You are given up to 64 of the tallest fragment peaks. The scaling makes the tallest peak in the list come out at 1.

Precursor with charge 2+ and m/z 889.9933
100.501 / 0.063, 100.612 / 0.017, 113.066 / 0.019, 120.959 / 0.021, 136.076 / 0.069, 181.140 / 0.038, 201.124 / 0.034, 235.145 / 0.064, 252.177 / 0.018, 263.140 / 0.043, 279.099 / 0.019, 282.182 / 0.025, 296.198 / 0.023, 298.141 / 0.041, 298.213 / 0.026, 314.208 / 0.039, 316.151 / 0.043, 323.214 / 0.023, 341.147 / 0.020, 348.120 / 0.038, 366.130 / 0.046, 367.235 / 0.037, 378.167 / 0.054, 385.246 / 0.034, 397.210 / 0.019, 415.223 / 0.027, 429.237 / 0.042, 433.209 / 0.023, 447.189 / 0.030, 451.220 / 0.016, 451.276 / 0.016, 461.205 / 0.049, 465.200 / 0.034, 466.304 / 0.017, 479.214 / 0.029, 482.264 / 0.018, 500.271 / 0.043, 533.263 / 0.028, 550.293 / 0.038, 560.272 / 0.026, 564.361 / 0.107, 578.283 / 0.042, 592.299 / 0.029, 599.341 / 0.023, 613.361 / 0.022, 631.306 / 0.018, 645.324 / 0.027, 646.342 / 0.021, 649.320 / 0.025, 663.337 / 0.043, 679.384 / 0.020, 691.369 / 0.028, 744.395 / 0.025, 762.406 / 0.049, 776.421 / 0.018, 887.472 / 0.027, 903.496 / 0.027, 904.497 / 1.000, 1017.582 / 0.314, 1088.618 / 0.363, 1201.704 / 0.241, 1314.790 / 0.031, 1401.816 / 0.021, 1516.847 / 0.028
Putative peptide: VYDSLLALPQDLQAAR[Label:13C(6)] (99%)
Modifications: a heavy SILAC label on R16; Molecular formula: C73[13C]6H129N21O25; Precursor mass error: +2.8 ppm; Share of listed intensity explained: 83%; Cleavages seen: 13 of 15; Stretches of unproven order: V1-Y2, P9-Q10
Fragment annotation: 136.076: imm. Y; 181.140: y1; 201.124: internal-SL; 235.145: a2; 252.177: y2; 263.140: b2; 279.099: internal-YD; 282.182: internal-ALP; 296.198: internal-SLL-H2O; 298.141: internal-DSL-H2O; 298.213: internal-LLA; 314.208: internal-SLL; 316.151: internal-DSL; 323.214: y3; 341.147: internal-PQD; 348.120: internal-YDS-H2O; 366.130: internal-YDS; 378.167: b3; 385.246: internal-SLLA; 429.237: internal-DSLL; 447.189: b4-H2O; 451.276: y4; 465.200: b4; 479.214: internal-YDSL; 550.293: a5; 560.272: b5-H2O; 564.361: y5; 578.283: b5; 679.384: y6; 691.369: b6; 744.395: b7-H2O; 762.406: b7; 887.472: y8-NH3; 904.497: y8; 1017.582: y9; 1088.618: y10; 1201.704: y11; 1314.790: y12; 1401.816: y13; 1516.847: y14

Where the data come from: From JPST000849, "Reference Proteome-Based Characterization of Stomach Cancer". Taxon: Homo sapiens. Recorded for this sample: strain: SNU-16; material: cells; health: stomach cancer; fraction: fraction 6. Proteins were digested with trypsin. Mass spectrometer: Q Exactive. Fragmentation method: HCD.